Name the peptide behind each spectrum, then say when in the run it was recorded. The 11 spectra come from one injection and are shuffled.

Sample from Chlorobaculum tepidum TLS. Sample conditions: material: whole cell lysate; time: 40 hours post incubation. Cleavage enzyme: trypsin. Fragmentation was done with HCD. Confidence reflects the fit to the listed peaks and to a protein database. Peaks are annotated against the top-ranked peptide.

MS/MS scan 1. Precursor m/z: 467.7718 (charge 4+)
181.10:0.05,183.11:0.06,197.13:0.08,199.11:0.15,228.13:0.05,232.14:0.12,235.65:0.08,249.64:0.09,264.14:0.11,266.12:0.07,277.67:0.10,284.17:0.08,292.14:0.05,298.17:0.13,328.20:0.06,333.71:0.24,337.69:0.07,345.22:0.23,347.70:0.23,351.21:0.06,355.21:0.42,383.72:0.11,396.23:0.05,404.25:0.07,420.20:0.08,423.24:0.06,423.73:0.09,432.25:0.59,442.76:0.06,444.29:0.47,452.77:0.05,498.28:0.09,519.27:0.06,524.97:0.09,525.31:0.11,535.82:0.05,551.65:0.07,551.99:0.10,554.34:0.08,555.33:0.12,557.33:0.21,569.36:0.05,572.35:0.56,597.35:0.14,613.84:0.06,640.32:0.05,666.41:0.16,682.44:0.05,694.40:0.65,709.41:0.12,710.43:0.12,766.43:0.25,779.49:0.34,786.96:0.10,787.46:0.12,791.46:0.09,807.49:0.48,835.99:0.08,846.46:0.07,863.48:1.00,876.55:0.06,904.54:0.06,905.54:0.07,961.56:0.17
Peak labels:
- b2-H2O, 181.10
- int PV, 197.13
- b2, 199.11
- int QV, 228.13
- y2, 232.14
- int HQ, 266.12
- int PGH, 292.14
- y3-NH3, 328.20
- y3, 345.22
- int PPR, 351.21
- y6(2+), 355.21
- y7(2+), 383.72
- int PGHQ, 420.20
- y8-NH3(2+), 423.73
- y8(2+), 432.25
- y4, 444.29
- int PPRF, 498.28
- int PGHQV, 519.27
- y14(3+), 524.97
- y14(3+) iso1, 525.31
- y5-NH3, 555.33
- y15(3+), 557.33
- y5, 572.35
- int PRFPV, 597.35
- int PPRFPV, 694.40
- y6, 709.41
- int PRFPVI, 710.43
- y7, 766.43
- y14(2+), 786.96
- y14(2+) iso1, 787.46
- y8-NH3, 846.46
- y8, 863.48
Candidates: {"TPPPRFPVIPGHQVIGR": "99%"}
Elution time: 120.9 minutes

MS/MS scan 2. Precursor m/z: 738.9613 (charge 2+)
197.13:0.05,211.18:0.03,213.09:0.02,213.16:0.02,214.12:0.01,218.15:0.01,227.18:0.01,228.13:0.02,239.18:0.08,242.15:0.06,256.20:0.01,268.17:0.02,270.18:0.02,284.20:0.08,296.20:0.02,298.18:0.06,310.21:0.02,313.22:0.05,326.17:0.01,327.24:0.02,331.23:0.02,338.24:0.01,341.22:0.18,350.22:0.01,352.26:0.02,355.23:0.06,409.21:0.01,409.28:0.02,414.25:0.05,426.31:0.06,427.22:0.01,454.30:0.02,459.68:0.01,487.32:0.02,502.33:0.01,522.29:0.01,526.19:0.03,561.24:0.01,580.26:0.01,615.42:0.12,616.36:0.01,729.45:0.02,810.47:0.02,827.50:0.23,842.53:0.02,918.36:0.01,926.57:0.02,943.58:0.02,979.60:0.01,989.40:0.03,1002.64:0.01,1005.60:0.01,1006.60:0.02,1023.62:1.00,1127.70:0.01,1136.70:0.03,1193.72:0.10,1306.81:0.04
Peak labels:
- int PV, 197.13
- int PD, 213.09
- int VL, 213.16
- int LL, 227.18
- a3, 256.20
- int GLP, 268.17
- int VLG, 270.18
- b3, 284.20
- int LPV, 310.21
- a4, 313.22
- int PDI, 326.17
- b4, 341.22
- int PVPD, 409.21
- y7(2+), 414.25
- a5, 426.31
- int PDIT, 427.22
- b5, 454.30
- y4, 502.33
- int PVPDI, 522.29
- y5, 615.42
- y7-NH3, 810.47
- y7, 827.50
- y8, 926.57
- y9-H2O, 1005.60
- y9-NH3, 1006.60
- y9, 1023.62
- y10, 1136.70
- y11, 1193.72
- y12, 1306.81
Candidates: {"AVLGLPVPDITLLR": "99%"}
Elution time: 180.2 minutes

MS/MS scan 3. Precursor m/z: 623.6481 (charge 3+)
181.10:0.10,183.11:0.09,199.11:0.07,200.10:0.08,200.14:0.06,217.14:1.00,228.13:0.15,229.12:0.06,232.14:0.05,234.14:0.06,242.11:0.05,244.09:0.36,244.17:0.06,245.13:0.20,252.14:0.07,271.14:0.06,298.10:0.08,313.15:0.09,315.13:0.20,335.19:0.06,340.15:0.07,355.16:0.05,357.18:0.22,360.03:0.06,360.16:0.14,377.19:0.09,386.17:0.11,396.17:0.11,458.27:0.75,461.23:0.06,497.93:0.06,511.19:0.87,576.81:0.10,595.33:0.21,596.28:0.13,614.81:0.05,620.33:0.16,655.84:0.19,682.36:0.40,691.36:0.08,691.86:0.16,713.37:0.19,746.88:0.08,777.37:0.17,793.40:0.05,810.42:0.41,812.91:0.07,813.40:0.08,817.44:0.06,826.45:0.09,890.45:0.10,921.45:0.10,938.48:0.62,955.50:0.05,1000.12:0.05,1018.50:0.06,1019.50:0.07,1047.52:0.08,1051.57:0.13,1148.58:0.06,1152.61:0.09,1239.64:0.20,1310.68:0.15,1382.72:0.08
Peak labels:
- int QA, 200.10
- a2, 217.14
- int LD, 229.12
- int DQ, 244.09
- b2, 245.13
- int QAA, 271.14
- int DQA, 315.13
- int LDQ, 357.18
- b3, 360.16
- int DQAA, 386.17
- y4, 458.27
- y8-NH3(2+), 461.23
- y10(2+), 576.81
- y5, 595.33
- y11(2+), 620.33
- y12(2+), 655.84
- y6, 682.36
- y13(2+), 691.36
- y14-NH3(2+), 746.88
- y7-NH3, 793.40
- y7, 810.42
- y15(2+), 812.91
- y8-NH3, 921.45
- y8, 938.48
- y9, 1051.57
- y10, 1152.61
- y11, 1239.64
- y12, 1310.68
Candidates: {"MLDQAASTIQQSHPSVR": "99%"}
Elution time: 80.7 minutes

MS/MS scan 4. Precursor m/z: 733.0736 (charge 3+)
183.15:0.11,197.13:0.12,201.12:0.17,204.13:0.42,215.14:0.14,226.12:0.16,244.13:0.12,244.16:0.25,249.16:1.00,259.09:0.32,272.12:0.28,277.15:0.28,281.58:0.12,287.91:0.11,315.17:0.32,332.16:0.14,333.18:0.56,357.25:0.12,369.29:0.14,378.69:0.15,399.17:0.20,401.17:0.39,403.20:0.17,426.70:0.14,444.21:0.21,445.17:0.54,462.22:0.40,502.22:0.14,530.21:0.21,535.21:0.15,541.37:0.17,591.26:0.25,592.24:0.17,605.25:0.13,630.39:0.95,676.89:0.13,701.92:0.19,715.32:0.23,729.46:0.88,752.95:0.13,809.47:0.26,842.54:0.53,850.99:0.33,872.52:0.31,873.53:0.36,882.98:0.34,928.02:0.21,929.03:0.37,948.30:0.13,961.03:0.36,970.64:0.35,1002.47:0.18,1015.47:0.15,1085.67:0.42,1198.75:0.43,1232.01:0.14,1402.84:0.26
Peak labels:
- a2, 249.16
- b2, 277.15
- y6, 630.39
- y13(2+), 701.92
- y7, 729.46
- y15(2+), 809.47
- y8, 842.54
- y16-CH4SO(2+), 850.99
- y16(2+), 882.98
- y18-CH4SO(2+), 929.03
- y18(2+), 961.03
- y9, 970.64
- y10, 1085.67
- y11, 1198.75
- y13, 1402.84
Candidates: {"LYGVM[Oxidation]NTGFLDKLVGLTAIR": "99%"}
Elution time: 180.2 minutes

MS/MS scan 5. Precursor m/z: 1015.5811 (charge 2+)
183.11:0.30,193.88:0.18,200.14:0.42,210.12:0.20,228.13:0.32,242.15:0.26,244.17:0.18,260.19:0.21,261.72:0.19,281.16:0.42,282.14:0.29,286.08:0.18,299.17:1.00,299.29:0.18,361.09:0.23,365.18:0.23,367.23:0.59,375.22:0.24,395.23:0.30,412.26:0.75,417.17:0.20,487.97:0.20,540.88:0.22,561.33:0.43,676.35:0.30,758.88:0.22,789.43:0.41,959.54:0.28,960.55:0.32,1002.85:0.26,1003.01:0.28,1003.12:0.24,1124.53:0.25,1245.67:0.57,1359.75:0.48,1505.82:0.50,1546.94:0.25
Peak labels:
- a2, 200.14
- b2-H2O, 210.12
- b2, 228.13
- y2, 260.19
- b3-H2O, 281.16
- b3-NH3, 282.14
- b3, 299.17
- y3, 375.22
- b4-NH3, 395.23
- b4, 412.26
- y5, 561.33
- y6, 676.35
- y7, 789.43
- y9, 959.54
- y9 iso1, 960.55
- y12, 1245.67
- y14, 1505.82
Candidates: {"QVAIIFIGTQGLLDSVDLK": "99%"}
Elution time: 183.0 minutes

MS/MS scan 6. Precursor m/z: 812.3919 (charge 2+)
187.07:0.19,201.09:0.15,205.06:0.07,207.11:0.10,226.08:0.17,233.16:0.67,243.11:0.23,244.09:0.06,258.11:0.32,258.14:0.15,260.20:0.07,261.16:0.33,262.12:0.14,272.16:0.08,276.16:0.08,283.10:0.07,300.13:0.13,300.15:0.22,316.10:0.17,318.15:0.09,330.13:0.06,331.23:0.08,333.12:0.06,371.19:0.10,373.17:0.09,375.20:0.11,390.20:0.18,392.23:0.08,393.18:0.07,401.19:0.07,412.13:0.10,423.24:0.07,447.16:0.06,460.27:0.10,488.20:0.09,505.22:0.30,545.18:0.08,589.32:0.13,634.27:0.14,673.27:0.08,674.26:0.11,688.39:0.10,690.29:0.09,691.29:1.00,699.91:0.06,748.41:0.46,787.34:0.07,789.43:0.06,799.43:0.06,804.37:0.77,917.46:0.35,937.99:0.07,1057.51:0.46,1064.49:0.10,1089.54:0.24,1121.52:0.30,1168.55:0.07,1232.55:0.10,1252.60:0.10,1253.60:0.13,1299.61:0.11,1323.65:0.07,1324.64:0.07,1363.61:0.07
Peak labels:
- int GE, 187.07
- int GM[Oxidation], 205.06
- int NE-H2O, 226.08
- a2, 233.16
- int NQ, 243.11
- int NE, 244.09
- y2-H2O, 258.14
- b2, 261.16
- int FN, 262.12
- y2, 276.16
- int NQG, 300.13
- int GM[Oxidation]I, 318.15
- int QGM[Oxidation], 333.12
- y3-NH3, 373.17
- b3, 375.20
- y3, 390.20
- int NQGM[Oxidation], 447.16
- y4-NH3, 488.20
- y4, 505.22
- y5, 634.27
- y6-NH3, 674.26
- b6-NH3, 690.29
- y6, 691.29
- y7-NH3, 787.34
- y7, 804.37
- y8, 917.46
- y10-CH4SO, 1057.51
- y9, 1064.49
- y10, 1121.52
- y11-NH3, 1232.55
- y12-CH4SO, 1299.61
- y12, 1363.61
Candidates: {"LFNQGM[Oxidation]ILGEDNEK": "90%"}
Probable co-eluting peptide: LGEAYGNETVEEALK [z=2] - y2 260.20, b3 300.15, y3 331.23, b4 371.19, y4 460.27, y5 589.32, y6 688.39, y7 789.43, y10 1089.54, y11 1252.60, y12 1323.65
Elution time: 100.9 minutes

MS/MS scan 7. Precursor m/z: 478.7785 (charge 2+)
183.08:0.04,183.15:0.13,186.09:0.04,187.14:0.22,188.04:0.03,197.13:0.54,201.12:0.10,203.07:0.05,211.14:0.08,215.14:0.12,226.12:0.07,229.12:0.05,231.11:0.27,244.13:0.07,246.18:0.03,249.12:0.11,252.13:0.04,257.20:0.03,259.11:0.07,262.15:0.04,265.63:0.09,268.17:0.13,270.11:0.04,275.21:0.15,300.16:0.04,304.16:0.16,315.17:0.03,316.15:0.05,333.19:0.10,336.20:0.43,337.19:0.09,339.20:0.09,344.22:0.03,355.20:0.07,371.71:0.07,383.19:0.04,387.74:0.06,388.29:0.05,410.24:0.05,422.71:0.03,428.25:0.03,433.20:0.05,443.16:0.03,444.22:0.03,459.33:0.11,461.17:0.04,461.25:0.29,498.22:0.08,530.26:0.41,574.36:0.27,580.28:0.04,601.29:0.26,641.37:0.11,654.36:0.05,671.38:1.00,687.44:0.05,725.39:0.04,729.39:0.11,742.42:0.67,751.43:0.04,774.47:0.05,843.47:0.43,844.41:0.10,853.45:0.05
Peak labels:
- int PL-CO, 183.15
- a2, 187.14
- b2-H2O, 197.13
- int PL, 211.14
- b2, 215.14
- y2, 262.15
- b3-H2O, 268.17
- y3, 333.19
- y6(2+), 336.20
- int PLQ, 339.20
- y7(2+), 371.71
- int APLQ, 410.24
- y4-NH3, 444.22
- y4, 461.25
- y6-NH3, 654.36
- y6, 671.38
- y7-NH3, 725.39
- y7, 742.42
- y8, 843.47
Candidates: {"ITAPLQASR": "99%"}
Probable co-eluting peptide: EFSDIDKAPEER [z=3] - y2 304.16, y3 433.20, y4 530.26, y5 601.29, y6 729.39, y7 844.41
Elution time: 63.5 minutes

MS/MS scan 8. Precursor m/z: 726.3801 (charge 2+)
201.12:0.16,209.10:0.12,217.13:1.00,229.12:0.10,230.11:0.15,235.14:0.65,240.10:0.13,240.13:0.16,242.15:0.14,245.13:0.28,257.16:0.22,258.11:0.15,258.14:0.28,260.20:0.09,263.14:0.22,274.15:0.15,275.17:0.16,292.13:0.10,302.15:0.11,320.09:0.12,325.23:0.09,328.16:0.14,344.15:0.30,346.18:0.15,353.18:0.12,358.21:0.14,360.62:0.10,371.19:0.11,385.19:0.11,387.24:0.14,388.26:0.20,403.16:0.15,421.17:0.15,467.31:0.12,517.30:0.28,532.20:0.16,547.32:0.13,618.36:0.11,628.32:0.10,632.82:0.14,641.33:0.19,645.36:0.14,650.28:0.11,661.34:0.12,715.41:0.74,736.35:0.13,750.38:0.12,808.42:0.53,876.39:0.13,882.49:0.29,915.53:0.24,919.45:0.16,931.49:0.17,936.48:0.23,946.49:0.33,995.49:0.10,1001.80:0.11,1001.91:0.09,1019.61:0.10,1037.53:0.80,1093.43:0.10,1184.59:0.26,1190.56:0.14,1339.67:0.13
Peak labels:
- y2-H2O, 257.16
- y2-NH3, 258.14
- y2, 275.17
- int GPF, 302.15
- int PFT-H2O, 328.16
- int PFT, 346.18
- int QEL-H2O, 353.18
- int QEL, 371.19
- y3, 388.26
- int YQE-H2O, 403.16
- int YQE, 421.17
- y4, 517.30
- y5-NH3, 628.32
- y10-NH3(2+), 632.82
- y10(2+), 641.33
- y5, 645.36
- y6, 808.42
- y7-NH3, 919.45
- y7, 936.48
- y8, 1037.53
- y9, 1184.59
Candidates: {"LGPFTQYQELQK": "99%"}
Elution time: 108.7 minutes

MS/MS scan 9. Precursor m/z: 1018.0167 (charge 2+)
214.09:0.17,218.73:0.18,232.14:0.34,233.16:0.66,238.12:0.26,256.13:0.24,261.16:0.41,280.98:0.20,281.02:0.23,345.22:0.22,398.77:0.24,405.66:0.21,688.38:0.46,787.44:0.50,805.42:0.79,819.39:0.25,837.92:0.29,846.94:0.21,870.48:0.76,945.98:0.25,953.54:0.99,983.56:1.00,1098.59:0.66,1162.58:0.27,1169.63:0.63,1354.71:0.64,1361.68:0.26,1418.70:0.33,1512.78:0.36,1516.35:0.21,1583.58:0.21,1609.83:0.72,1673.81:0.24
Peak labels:
- y2, 232.14
- a2, 233.16
- int TPG-H2O, 238.12
- int TPG, 256.13
- b2, 261.16
- y3, 345.22
- y6, 688.38
- y7, 787.44
- y8-CH4SO, 870.48
- y9-CH4SO, 983.56
- y10-CH4SO, 1098.59
- y10, 1162.58
- y11-CH4SO, 1169.63
- y13-CH4SO, 1354.71
- y12, 1361.68
- y13, 1418.70
- y15-CH4SO, 1512.78
- y16-CH4SO, 1609.83
- y16, 1673.81
Candidates: {"FLTPGTGQADLM[Oxidation]VNQTIGR": "99%"}
Elution time: 116.5 minutes

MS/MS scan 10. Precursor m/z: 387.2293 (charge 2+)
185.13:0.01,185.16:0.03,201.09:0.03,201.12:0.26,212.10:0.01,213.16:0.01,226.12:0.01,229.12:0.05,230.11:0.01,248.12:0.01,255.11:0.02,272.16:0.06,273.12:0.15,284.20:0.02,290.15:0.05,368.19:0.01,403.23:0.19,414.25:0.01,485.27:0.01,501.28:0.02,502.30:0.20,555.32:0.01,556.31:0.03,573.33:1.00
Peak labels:
- int IA, 185.13
- int VL-CO, 185.16
- b2, 201.12
- int VL, 213.16
- int LD, 229.12
- b3, 272.16
- y2-NH3, 273.12
- int IAV, 284.20
- y2, 290.15
- y3, 403.23
- y4-NH3, 485.27
- y4, 502.30
- y5-H2O, 555.32
- y5-NH3, 556.31
- y5, 573.33
Candidates: {"SIAVLDR": "99%"}
Elution time: 73.2 minutes

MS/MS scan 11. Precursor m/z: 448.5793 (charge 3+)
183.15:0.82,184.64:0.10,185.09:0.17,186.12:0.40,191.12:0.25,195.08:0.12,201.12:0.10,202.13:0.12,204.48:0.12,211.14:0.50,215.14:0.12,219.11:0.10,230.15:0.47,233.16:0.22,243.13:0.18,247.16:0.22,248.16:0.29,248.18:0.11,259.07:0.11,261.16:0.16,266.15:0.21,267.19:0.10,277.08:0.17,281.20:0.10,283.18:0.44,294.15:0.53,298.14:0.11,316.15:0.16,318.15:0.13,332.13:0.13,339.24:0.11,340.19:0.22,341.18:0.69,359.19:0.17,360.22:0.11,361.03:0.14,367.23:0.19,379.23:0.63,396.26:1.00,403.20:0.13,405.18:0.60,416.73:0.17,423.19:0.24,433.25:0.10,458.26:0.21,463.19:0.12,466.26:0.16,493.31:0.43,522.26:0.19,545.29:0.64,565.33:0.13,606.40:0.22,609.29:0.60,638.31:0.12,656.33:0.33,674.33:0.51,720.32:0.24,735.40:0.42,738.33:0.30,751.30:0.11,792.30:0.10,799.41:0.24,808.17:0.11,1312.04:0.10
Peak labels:
- b2, 186.12
- y2-CH4SO, 230.15
- b5(2+), 247.16
- b3-NH3, 266.15
- b3, 283.18
- y2, 294.15
- int ESV-H2O, 298.14
- int ESV, 316.15
- int KPL, 339.24
- int PLE, 340.19
- y3-CH4SO, 359.19
- b4-NH3, 379.23
- b4, 396.26
- y3-H2O, 405.18
- y3, 423.19
- y4-CH4SO, 458.26
- int SVEM[Oxidation], 463.19
- b5, 493.31
- y4, 522.26
- y5-CH4SO, 545.29
- b6, 606.40
- y5, 609.29
- y6-CH4SO, 674.33
- y6-H2O, 720.32
- y6, 738.33
Candidates: {"GKPLPLESVEM[Oxidation]K": "99%"}
Elution time: 78.2 minutes